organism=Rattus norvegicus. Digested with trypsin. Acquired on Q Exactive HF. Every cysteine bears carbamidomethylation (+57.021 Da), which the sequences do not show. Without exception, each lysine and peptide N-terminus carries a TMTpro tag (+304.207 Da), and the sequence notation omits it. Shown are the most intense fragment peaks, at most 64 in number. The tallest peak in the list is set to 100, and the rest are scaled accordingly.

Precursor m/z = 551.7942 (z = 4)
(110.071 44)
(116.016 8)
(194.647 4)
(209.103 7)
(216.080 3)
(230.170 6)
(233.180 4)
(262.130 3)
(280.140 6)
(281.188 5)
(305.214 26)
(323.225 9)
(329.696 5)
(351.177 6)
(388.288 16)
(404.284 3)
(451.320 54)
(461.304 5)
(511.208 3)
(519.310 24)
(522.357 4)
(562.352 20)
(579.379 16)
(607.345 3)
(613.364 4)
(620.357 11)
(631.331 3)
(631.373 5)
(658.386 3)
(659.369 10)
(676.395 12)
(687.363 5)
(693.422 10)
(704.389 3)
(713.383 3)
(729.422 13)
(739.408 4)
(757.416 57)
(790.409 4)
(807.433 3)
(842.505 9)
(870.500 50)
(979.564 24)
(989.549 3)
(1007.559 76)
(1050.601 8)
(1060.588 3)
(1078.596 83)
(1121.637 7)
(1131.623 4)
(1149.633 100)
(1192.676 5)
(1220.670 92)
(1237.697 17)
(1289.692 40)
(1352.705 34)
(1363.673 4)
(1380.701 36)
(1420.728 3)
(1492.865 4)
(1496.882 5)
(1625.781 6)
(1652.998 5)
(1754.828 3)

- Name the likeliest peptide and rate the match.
  VDTHIHAAACMNQK, probability 0.99

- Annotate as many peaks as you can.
  451.32 = y1+, 579.38 = y2+, 693.42 = y3+, 404.28 = b1+, 519.31 = b2+, 620.36 = b3+, 757.42 = b4+, 870.50 = b5+, 1007.56 = b6+, 1078.60 = b7+, 1149.63 = b8+, 1220.67 = b9+, 1380.70 = b10+, 1625.78 = b12+, 562.35 = y2-NH3+, 676.40 = y3-NH3+, 807.43 = y4-NH3+, 739.41 = b4-H2O+, 989.55 = b6-H2O+, 1060.59 = b7-H2O+, 1131.62 = b8-H2O+, 729.42 = a4+, 842.51 = a5+, 979.56 = a6+, 1050.60 = a7+, 1121.64 = a8+, 1192.68 = a9+, 1352.71 = a10+, 209.10 = internal HA, 280.14 = internal HAA, 351.18 = internal HAAA, 110.07 = H immonium, 305.21 = whole tag